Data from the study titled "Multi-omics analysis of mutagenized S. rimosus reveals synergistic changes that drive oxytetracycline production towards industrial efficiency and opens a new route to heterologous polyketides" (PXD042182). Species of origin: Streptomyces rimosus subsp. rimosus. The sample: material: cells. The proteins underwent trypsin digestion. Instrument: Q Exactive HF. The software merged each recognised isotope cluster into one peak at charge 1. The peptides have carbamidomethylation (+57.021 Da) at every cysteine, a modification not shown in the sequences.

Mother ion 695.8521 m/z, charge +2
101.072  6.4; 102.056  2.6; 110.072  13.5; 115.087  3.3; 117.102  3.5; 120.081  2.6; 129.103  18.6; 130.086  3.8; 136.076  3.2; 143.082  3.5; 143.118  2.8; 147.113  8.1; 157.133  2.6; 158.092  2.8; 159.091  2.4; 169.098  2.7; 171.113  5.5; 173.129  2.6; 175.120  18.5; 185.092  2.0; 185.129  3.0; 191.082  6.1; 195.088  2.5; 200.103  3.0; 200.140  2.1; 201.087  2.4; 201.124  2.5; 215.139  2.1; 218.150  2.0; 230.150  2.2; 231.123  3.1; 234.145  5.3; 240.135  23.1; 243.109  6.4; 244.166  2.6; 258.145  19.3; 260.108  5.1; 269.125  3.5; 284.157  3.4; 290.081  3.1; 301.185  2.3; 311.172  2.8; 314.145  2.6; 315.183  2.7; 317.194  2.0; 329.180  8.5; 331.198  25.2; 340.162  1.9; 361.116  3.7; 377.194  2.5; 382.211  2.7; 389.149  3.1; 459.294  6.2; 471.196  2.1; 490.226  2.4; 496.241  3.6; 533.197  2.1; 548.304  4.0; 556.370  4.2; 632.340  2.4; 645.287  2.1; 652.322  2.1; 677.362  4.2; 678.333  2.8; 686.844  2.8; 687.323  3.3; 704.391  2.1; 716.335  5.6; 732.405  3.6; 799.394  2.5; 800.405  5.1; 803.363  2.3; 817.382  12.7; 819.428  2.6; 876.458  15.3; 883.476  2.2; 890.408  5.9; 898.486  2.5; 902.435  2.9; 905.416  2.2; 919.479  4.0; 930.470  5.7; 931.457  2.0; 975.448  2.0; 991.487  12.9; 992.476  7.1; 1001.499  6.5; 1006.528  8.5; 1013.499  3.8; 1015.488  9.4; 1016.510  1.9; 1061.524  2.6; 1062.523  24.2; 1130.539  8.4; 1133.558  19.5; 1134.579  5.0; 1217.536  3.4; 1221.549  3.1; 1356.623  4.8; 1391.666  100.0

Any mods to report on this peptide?
No reportable modification.

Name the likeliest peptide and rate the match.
{"GSIAADGSSWKPSK": 0.99}

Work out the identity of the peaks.
y(1) +K: 147.113
y(2) +S: 234.145
y(3) +P: 331.198
y(4) +K: 459.294
y(6) +SW: 732.405
y(8) +GS: 876.458
y(9) +D: 991.487
y(9)^2: 496.241
y(10) +A: 1062.523
y(11) +A: 1133.558
b(3) +GSI: 258.145
b(4) +A: 329.180
y(1)-H2O: 129.103
y(1)-NH3: 130.086
b(3)-H2O: 240.135
b(4)-H2O: 311.172
b(5)-H2O: 382.211
a(3): 230.150
a(4): 301.185
p-H2O^2: 686.844
immonium W: 159.091

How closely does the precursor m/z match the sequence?
The m/z should be 695.8517 in theory, so the error is +0.6 ppm.